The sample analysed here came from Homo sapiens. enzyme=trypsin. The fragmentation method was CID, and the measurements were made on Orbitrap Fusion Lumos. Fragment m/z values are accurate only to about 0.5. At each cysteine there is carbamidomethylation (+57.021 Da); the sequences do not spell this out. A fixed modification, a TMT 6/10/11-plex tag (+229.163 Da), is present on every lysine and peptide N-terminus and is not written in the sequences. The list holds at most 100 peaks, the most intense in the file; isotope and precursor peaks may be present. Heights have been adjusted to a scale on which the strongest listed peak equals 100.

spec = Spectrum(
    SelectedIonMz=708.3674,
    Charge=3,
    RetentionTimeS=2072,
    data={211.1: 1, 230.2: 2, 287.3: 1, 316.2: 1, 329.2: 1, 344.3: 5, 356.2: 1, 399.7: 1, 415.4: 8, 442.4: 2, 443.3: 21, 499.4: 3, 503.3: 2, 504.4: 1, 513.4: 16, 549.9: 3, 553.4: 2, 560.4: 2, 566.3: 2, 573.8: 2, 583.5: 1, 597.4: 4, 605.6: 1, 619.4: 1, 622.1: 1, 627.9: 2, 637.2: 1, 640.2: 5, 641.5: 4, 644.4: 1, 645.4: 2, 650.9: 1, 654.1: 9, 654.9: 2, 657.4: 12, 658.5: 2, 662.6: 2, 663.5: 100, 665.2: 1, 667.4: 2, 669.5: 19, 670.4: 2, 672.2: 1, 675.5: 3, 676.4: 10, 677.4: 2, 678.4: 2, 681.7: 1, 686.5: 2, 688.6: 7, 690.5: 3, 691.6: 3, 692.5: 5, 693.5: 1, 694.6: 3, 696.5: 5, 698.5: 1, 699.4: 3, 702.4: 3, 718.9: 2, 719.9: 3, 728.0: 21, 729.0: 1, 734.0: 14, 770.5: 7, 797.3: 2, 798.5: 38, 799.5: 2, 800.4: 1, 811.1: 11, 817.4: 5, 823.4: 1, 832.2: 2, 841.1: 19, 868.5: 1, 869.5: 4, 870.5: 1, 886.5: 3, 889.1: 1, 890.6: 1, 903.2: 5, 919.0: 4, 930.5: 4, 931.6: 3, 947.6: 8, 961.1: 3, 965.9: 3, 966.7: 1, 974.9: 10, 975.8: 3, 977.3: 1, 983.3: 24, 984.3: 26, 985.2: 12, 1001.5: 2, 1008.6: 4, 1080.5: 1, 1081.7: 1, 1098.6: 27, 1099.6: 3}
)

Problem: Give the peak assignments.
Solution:
mz,ion
657.4,y7
817.4,y8 +C
930.5,y9 +L
1098.6,y11 +PA
549.9,y11(2+)
663.5,y13(2+) +AR
728.0,y14(2+) +E
841.1,y16(2+) +PE
919.0,y18(2+) +GV
344.3,b2 +GG
443.3,b3 +V
669.5,b5 +PE
798.5,b6 +E
869.5,b7 +A
513.4,b8(2+) +R
597.4,b10(2+) +PA
654.1,b11(2+) +L
734.0,b12(2+) +C
811.1,b14(2+) +PG
903.2,b16(2+) +PS
974.9,b18(2+) +GS
1008.6,b8-NH3
415.4,a3
641.5,a5
658.5,y7 isotope
670.4,b5 isotope
799.5,b6 isotope
870.5,b7 isotope
1099.6,y11 isotope

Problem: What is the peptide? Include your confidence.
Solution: GGVPEEARPALCPGPSGSR, secure

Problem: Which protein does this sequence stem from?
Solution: DDB1- and CUL4-associated factor 15 (DCAF15, Q66K64), residues 336 to 354.